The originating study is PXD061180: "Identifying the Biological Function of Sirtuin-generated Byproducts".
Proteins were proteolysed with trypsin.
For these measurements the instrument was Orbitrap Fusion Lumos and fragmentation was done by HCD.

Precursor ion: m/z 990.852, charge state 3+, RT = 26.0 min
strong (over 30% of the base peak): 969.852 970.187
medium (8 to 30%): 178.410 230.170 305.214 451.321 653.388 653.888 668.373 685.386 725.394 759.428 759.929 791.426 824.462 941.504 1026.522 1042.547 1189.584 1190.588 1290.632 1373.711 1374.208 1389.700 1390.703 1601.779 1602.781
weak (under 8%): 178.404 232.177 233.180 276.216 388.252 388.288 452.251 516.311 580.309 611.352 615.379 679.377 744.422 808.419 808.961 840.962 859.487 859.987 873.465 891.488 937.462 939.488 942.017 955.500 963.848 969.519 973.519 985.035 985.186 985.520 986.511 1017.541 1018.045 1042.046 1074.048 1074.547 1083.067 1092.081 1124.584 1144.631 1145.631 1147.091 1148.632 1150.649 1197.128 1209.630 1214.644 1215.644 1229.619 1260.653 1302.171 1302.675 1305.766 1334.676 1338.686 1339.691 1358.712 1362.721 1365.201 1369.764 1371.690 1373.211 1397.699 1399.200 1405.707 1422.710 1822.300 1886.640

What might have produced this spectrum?
(+304.21)-M(+15.99)QVEEK(+304.21)PDVTYSDVGGC(+57.02)K(+304.21) (almost certain)

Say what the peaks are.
[(451.32, "y(1)"), (611.35, "y(2)"), (668.37, "y(3)"), (725.39, "y(4)"), (824.46, "y(5)"), (939.49, "y(6)"), (1026.52, "y(7)"), (1189.58, "y(8)"), (1290.63, "y(9)"), (1389.70, "y(10)"), (1601.78, "y(12)"), (1017.54, "y(13)++"), (452.25, "b(1)"), (580.31, "b(2)"), (679.38, "b(3)"), (808.42, "b(4)"), (937.46, "b(5)"), (1369.76, "b(6)"), (685.39, "b(6)++"), (791.43, "b(8)++"), (840.96, "b(9)++"), (891.49, "b(10)++"), (1074.05, "b(13)++"), (1371.69, "y(10)-H2O"), (516.31, "b(2)-CH4SO"), (615.38, "b(3)-CH4SO"), (744.42, "b(4)-CH4SO"), (873.47, "b(5)-CH4SO"), (1305.77, "b(6)-CH4SO"), (969.52, "precursor-CH4SO+++"), (305.21, "whole tag"), (1074.55, "b(13)++ M+1"), (1190.59, "y(8) M+1"), (1390.70, "y(10) M+1"), (1602.78, "y(12) M+1")]